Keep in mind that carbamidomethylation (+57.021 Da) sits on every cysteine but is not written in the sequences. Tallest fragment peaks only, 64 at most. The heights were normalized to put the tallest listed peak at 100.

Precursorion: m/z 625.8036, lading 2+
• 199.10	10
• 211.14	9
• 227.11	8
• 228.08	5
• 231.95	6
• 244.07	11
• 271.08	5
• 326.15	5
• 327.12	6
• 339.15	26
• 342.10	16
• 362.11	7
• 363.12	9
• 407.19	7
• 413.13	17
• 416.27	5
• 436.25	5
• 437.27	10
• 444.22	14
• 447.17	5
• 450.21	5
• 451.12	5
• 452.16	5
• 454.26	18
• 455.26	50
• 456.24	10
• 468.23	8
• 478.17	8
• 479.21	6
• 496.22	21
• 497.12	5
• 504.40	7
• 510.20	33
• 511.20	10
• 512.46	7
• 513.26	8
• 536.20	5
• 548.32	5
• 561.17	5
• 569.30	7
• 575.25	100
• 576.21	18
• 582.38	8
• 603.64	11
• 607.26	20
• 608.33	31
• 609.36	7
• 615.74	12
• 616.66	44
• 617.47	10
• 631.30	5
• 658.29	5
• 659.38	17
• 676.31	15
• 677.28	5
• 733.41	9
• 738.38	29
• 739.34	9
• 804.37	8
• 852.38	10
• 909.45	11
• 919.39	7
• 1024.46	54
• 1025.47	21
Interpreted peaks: 363.12 is y3 +TSR; 478.17 is y4 +D; 575.25 is y5 +P; 738.38 is y6 +Y; 852.38 is y7 +N; 909.45 is y8 +G; 455.26 is y8²⁺; 1024.46 is y9 +D; 569.30 is y10²⁺ +L; 227.11 is b2 +LL; 342.10 is b3 +D; 513.26 is b5 +GN; 676.31 is b6 +Y; 244.07 is y2-H2O; 496.22 is b5-NH3; 658.29 is b6-H2O; 659.38 is b6-NH3; 199.10 is a2; 616.66 is prec-H2O²⁺; 497.12 is b5-NH3 M+1; 576.21 is y5 M+1; 677.28 is b6 M+1; 739.34 is y6 M+1; 1025.47 is y9 M+1
Shortlist:
* LLDGNYPDTSR: 99%
Theoretical neutral mass: 1249.5939 Da
Bonds covered: 8 of 10
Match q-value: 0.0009
Protein: Beta sliding clamp (HNR31_001099, A0A7W0BZP6)
Location: 244-254
Protein's organism: Thermaerobacillus caldiproteolyticus
Order not fixed by the main ion series: T9-R11

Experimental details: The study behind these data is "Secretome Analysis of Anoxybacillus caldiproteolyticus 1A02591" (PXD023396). Sample from Thermaerobacillus caldiproteolyticus. Sample details: strain: 1A02591; material: culture supernatant (secretome); medium: casein medium (0.3% casein, 0.2% yeast extract, artificial seawater, pH 7.5); time: 12 h growth at 55°C; extract: TCA/acetone precipitated proteins, trypsin digest; genome: JAEILW000000000. Protein digestion was performed with trypsin. Acquisition: CID on LTQ Orbitrap Elite. Low-resolution MS/MS; allow 0.5 m/z on fragment masses.